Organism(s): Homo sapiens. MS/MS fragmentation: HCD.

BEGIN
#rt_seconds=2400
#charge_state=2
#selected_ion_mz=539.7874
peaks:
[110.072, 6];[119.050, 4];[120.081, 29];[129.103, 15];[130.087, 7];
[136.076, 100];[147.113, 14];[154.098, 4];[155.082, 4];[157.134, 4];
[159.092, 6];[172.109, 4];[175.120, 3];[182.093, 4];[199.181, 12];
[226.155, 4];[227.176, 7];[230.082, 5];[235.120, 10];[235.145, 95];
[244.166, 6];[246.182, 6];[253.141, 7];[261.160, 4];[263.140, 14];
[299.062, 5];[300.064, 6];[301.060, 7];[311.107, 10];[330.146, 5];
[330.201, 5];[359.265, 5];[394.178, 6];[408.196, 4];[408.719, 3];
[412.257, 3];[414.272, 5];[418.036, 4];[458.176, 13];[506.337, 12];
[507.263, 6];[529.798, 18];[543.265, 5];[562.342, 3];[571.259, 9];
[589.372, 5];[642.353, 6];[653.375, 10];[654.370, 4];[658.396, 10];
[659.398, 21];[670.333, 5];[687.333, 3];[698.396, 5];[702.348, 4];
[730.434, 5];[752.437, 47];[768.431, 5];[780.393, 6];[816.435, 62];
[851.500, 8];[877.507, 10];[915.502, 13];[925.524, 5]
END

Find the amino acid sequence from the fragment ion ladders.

At charge 2+, a precursor m/z of 539.7874 gives a neutral mass of 1077.560 Da.

y series read C-terminus first; origin at water plus a proton (19.018):
y1 147.113: +128.095 = K
y2 246.182: +99.069 = V
y3 359.265: +113.083 = L/I
y4 506.337: +147.072 = F
y5 653.375: +147.038 = M(+15.99)
y6 816.435: +163.060 = Y
y7 915.502: +99.067 = V
MH+ minus the last y ion: 163.07 = Y

Result: YVYM(+15.99)FLVK, 1077.557 Da (calculated). The steps do not tell L from I, so the letters chosen there are not shown by the ladders.

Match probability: 0.99
Peak identities:
| m/z | ion |
|---|---|
| 136.076 | imm. Y |
| 235.145 | a2 |
| 816.435 | y6 |
| 752.437 | y6-CH4SO |
| 120.081 | imm. F |
| 129.103 | y1-H2O |
| 147.113 | y1 |
| 263.140 | b2 |
| 458.176 | int YM(+15.99)F |
| 915.502 | y7 |
| 506.337 | y4 |
| 653.375 | y5 |
| 311.107 | int YM(+15.99) |
| 571.259 | int YM(+15.99)FL |
| 851.500 | y7-CH4SO |
| 130.087 | y1-NH3 |
| 507.263 | int M(+15.99)FLV |
| 246.182 | y2 |
| 589.372 | y5-CH4SO |
| 359.265 | y3 |
| 408.196 | b3-H2O |
| 261.160 | int FL |
| 408.719 | y6^2+ |